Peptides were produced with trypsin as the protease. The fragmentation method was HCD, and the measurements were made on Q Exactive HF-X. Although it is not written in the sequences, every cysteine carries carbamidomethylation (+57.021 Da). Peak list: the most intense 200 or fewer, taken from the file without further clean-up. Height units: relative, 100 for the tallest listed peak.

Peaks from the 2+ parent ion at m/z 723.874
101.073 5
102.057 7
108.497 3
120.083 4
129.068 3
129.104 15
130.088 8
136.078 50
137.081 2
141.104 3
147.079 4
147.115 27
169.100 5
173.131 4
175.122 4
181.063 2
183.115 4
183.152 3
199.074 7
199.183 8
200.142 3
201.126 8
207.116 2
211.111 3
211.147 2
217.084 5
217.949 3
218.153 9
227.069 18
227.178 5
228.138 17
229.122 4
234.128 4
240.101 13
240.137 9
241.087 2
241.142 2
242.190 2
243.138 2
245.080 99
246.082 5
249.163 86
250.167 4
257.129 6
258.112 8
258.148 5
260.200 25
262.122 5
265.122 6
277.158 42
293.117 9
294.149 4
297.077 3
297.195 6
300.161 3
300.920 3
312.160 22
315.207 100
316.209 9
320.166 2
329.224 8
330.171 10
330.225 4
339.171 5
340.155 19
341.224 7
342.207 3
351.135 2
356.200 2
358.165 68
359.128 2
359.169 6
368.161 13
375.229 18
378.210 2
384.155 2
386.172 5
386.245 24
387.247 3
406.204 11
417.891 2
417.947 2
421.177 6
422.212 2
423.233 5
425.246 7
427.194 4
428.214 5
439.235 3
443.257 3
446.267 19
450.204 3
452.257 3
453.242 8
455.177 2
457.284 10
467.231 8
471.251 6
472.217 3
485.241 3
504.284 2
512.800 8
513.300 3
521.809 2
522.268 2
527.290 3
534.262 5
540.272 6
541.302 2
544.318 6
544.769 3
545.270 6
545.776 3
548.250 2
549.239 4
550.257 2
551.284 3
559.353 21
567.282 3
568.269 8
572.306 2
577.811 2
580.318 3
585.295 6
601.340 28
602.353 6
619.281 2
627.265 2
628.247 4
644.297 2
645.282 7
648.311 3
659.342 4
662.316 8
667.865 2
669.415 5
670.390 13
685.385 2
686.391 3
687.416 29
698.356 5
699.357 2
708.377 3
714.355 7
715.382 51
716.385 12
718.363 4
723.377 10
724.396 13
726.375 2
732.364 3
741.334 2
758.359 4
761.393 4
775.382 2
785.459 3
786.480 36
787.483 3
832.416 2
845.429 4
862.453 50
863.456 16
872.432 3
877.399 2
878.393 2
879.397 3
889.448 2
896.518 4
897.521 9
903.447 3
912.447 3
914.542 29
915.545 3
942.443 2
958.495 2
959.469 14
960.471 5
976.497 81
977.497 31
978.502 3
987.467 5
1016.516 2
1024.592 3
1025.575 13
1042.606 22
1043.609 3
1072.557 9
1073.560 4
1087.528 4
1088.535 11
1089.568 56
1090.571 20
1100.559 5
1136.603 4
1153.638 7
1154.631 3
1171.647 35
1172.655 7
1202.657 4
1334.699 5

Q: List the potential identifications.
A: {"EDILNFNGSAAPAK": "confident"}

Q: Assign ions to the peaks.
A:
- a1+, 102.057
- imm(F), 120.083
- y1-H2O+, 129.104
- y1-NH3+, 130.088
- int(AP-CO), 141.104
- y1+, 147.115
- int(AP), 169.100
- int(IL-CO), 199.183
- y2-H2O+, 200.142
- y2-NH3+, 201.126
- a2+, 217.084
- y2+, 218.153
- b2-H2O+, 227.069
- int(IL), 227.178
- int(LN), 228.138
- int(DI), 229.122
- int(NF-CO), 234.128
- int(AAP), 240.137
- int(AAP) isotope, 241.142
- b2+, 245.080
- b2+ isotope, 246.082
- int(NF), 262.122
- y3-H2O+, 297.195
- y3+, 315.207
- y3+ isotope, 316.209
- a3+, 330.171
- b3-H2O+, 340.155
- int(ILN), 341.224
- int(DIL), 342.207
- b3+, 358.165
- b3+ isotope, 359.169
- y4+, 386.245
- y4+ isotope, 387.247
- a4+, 443.257
- b4-H2O+, 453.242
- y5+, 457.284
- b4+, 471.251
- y6-NH3+, 527.290
- y6+, 544.318
- b5-H2O+, 567.282
- b5-NH3+, 568.269
- b5+, 585.295
- y7+, 601.340
- y8-NH3+, 698.356
- y8-NH3+ isotope, 699.357
- b6-H2O+, 714.355
- y8+, 715.382
- y8+ isotope, 716.385
- b6+, 732.364
- y9-NH3+, 845.429
- y9+, 862.453
- y9+ isotope, 863.456
- y10-H2O+, 958.495
- y10-NH3+, 959.469
- y10-NH3+ isotope, 960.471
- y10+, 976.497
- y10+ isotope, 977.497
- y10+ 2nd isotope, 978.502
- y11-NH3+, 1072.557
- y11-NH3+ isotope, 1073.560
Further peaks fit a co-eluting peptide: LYEQQVQLADLK (2+), giving y2+ 260.200, b2+ 277.158, y3+ 375.229, b3+ 406.204, y4+ 446.267, b4+ 534.262, y5+ 559.353, y6+ 687.416, b6+ 761.393, y7+ 786.480, b7+ 889.448, y8+ 914.542, y9+ 1042.606, y10+ 1171.647